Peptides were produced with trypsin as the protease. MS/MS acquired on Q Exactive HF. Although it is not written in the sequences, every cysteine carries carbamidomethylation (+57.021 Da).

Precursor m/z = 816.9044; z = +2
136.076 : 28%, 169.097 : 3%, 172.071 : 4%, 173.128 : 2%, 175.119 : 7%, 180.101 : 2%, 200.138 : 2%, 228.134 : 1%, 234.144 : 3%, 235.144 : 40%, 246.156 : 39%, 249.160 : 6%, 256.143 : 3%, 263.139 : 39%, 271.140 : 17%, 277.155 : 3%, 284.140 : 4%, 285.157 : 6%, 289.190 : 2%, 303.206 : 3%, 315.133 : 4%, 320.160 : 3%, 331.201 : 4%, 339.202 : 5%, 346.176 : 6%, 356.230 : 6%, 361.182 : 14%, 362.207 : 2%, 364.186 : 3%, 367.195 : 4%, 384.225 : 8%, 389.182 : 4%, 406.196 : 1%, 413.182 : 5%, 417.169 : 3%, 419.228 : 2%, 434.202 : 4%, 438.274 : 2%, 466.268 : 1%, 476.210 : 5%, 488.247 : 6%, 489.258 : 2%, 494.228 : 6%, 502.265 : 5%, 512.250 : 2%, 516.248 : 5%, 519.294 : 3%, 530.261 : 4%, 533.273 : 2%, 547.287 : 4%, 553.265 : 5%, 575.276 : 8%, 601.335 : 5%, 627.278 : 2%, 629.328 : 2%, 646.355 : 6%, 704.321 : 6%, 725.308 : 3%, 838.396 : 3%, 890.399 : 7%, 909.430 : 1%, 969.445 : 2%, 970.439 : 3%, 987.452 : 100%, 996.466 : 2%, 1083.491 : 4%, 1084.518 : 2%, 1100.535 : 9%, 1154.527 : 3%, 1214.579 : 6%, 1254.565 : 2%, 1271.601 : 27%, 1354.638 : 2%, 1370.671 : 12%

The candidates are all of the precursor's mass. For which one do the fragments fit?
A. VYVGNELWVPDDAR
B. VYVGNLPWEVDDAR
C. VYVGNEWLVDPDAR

Answer: B

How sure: 0.99
Annotation:
  136.076 imm Y
  172.071 internal-GN
  175.119 y1+
  200.138 internal-NL-CO
  228.134 internal-NL
  235.144 a2+
  246.156 y2+
  256.143 internal-PW-CO
  263.139 b2+
  271.140 internal-VGN
  284.140 internal-PW
  285.157 internal-GNL
  320.160 internal-YVG
  361.182 y3+
  362.207 b3+
  384.225 internal-VGNL
  413.182 internal-PWE
  419.228 b4+
  434.202 internal-YVGN
  476.210 y4+
  494.228 y8++
  512.250 internal-PWEV
  516.248 b5-NH3+
  533.273 b5+
  575.276 y5+
  627.278 internal-PWEVD
  629.328 b6-NH3+
  646.355 b6+
  704.321 y6+
  890.399 y7+
  969.445 y8-H2O+
  987.452 y8+
  1100.535 y9+
  1214.579 y10+
  1254.565 y11-NH3+
  1271.601 y11+
  1370.671 y12+